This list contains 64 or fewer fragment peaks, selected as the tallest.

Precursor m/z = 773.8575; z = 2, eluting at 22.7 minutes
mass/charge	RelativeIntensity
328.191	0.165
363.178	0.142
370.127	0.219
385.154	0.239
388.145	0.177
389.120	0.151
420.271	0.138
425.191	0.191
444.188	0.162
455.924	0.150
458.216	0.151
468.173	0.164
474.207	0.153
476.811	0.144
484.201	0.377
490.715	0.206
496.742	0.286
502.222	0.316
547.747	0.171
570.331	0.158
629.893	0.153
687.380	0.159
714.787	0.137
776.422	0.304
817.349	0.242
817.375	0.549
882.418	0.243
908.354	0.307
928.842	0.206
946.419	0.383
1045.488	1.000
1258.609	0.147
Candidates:
  SNSNVVEPM[+15.9949]NHFR, probability 0.85
Modified residues: oxidation on M9 | Theoretical neutral mass: 1545.6994 Da | Bonds covered: 4 of 12 | Residues the ladder does not order: S1-S3, N4-V5, P8-R13
Fragment annotation:
* 502.222 = b5
* 817.375 = y6
* 882.418 = y7-CH4SO
* 946.419 = y7
* 1045.488 = y8
* 1258.609 = y10

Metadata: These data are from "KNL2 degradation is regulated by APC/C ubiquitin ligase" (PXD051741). The sample was sourced from Arabidopsis thaliana. Experimental condition: extract: IgG bead affinity purification, in-gel tryptic digest. The proteins underwent trypsin digestion. The mass spectrometer used for acquisition was maXis.